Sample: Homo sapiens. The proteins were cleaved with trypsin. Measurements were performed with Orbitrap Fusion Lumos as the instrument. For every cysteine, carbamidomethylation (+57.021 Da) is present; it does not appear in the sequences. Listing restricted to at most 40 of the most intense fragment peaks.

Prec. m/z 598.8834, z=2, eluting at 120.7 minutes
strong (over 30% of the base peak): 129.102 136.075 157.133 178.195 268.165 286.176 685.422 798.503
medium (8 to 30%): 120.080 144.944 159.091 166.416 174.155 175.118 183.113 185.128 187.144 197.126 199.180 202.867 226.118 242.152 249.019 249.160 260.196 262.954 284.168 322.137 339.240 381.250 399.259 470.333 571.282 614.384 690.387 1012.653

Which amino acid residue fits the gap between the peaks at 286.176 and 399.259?
Measured gap 113.083 versus residue mass 113.084: a match to leucine or isoleucine (L/I).

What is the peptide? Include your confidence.
ALTLIAGSPLKI
Estimated confidence: very strong, 99%
Runners-up: none

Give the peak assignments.
a2 (157.13), b2 (185.13), y2 (260.20), b3-H2O (268.17), b3 (286.18), int(PLK) (339.24), b4-H2O (381.25), b4 (399.26), y4 (470.33), y6 (614.38), y7 (685.42), y8 (798.50)